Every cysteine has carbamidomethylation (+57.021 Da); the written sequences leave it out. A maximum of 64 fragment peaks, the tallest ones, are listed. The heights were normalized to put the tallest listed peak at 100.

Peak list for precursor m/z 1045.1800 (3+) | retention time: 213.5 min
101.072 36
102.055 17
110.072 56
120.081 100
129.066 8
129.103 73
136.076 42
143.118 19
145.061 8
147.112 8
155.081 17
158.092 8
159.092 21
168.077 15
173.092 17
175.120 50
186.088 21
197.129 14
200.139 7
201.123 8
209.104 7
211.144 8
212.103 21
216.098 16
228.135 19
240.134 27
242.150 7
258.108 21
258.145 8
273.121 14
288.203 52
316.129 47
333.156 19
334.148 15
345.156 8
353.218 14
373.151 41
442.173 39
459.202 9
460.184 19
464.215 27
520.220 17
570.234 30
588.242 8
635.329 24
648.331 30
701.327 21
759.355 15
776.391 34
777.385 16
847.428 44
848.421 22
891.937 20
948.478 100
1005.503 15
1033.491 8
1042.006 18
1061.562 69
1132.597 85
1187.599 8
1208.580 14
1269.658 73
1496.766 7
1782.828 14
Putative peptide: QGFGSQLGEFWLGNDNIHALTAQGSSELR with an M+1 precursor (confidence 0.85) / something else (confidence 0.15)
Modifications: none; Molecular formula: C137H206N40O45; Calculated monoisotopic mass: 3131.5061 Da; Backbone bonds with an ion: 12 of 28; Organism: Homo sapiens; Measured neutral mass: 3132.518 Da (M+1 peak)
Annotated peaks:
175.120  y1
288.203  y2
648.331  y6
776.391  y7
847.428  y8
948.478  y9
1061.562  y10
1132.597  y11
1269.658  y12
635.329  y12²⁺
891.937  y17²⁺
186.088  b2
333.156  b3
759.355  y7-NH3
168.077  b2-H2O
316.129  b3-NH3
373.151  b4-NH3
459.202  b5-H2O
460.184  b5-NH3
588.242  b6-NH3
701.327  b7-NH3
101.072  a1
158.092  a2
145.061  int(GS)
155.081  int(TA-H2O)
173.092  int(TA)
200.139  int(NI-CO)
209.104  int(HA)
216.098  int(SQ)
228.135  int(NI)
242.150  int(QL)
273.121  int(GSQ)
520.220  int(GEFW)
102.055  imm. E
110.072  imm. H
120.081  imm. F
159.092  imm. W

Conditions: Sample: Homo sapiens. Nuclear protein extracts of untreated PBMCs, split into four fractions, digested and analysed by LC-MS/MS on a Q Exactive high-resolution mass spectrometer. Sample details: material: peripheral blood mononuclear cells; treatment: untreated control; extract: nuclear proteins; method: Q Exactive LC-MS/MS. The peptides come from proteins digested with trypsin. Spectra were acquired by HCD fragmentation.